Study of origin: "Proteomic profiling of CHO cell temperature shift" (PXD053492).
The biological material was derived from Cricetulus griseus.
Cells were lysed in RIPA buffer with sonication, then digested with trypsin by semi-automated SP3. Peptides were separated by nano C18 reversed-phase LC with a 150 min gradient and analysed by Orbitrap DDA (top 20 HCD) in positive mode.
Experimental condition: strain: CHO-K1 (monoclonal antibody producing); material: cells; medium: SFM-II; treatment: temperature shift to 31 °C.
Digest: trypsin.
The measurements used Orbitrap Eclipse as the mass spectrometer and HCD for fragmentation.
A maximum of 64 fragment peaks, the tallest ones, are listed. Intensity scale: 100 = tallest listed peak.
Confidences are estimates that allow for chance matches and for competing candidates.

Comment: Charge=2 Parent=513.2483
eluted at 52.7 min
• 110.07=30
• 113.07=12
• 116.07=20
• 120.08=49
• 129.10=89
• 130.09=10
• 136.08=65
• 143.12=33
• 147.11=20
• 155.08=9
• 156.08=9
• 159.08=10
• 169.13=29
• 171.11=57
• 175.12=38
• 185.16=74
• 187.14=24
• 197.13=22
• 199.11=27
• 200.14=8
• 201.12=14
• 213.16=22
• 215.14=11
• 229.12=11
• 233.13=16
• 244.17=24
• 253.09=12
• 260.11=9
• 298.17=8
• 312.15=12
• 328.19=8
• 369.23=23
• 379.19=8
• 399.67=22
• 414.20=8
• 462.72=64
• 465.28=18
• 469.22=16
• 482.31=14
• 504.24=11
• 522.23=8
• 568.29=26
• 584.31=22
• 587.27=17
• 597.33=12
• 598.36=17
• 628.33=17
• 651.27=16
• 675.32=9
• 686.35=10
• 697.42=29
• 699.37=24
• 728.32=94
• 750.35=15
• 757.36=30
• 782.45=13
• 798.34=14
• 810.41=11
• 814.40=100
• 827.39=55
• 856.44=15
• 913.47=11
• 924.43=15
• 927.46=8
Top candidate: TPVC[+57.0215]VYMR (almost certain)
Formula: C44H72N12O12S2; Monoisotopic mass: 1024.4834 Da; Precursor error: -1.3 ppm; Explained intensity: 32%; Observed mass: 1024.482 Da
Fragment ions: imm. Y (136.08); a2 (171.11); y1 (175.12); b2 (199.11); b3 (298.17); y6 2+ (414.20); y7 2+ (462.72); y3 (469.22); precursor-H2O 2+ (504.24); internal-VC[+57.0215]VY (522.23); y4 (568.29); y5 (728.32); y6 (827.39); y7 (924.43)